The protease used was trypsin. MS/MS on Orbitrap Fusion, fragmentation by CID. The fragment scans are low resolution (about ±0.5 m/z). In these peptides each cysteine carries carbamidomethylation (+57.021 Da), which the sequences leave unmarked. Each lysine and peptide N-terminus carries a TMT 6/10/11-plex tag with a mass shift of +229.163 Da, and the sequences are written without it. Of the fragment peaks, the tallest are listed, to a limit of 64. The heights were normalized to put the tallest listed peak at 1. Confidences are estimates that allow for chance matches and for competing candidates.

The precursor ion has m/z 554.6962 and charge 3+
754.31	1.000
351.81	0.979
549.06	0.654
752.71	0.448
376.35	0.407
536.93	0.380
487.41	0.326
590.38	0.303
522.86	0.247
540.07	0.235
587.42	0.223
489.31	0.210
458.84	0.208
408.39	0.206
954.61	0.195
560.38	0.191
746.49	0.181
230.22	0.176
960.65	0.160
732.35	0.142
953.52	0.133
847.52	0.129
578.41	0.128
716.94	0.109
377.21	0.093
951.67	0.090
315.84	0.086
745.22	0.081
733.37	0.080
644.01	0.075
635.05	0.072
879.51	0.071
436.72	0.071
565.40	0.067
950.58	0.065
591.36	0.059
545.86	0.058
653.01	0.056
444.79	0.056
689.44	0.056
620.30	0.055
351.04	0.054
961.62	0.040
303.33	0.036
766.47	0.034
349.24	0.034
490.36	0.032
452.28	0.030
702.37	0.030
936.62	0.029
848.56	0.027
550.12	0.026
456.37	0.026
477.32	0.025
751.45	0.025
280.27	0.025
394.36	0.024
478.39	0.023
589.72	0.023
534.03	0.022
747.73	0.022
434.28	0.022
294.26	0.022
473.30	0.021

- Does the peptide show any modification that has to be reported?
  No, none.

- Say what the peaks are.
  y(1) +K (376.35), y(2) +I (489.31), y(3) +T (590.38), y(4) +V (689.44), y(5) +G (746.49), y(6) +T (847.52), y(7) +I (960.65), b(1) +K (587.42), b(1)^2 (294.26), b(2) +D (702.37), b(2)^2 (351.81), b(3)^2 +I (408.39), b(4)^2 +T (458.84), b(5)^2 +G (487.41), b(6)^2 +V (536.93), b(8)^2 +TI (644.01), b(7)-18^2 (578.41), precursor-18^3 (549.06), y(1) 13C (377.21), y(2) 13C (490.36), y(3) 13C (591.36), y(6) 13C (848.56), y(7) 13C (961.62)

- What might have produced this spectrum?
  KDITGVTIK (near certain)

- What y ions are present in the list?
  y1, y2, y3, y4, y5, y6 and y7.

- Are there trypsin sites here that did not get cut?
  1 in total, after K1.

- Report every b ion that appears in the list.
  b1, b2, b3, b4, b5, b6 and b8.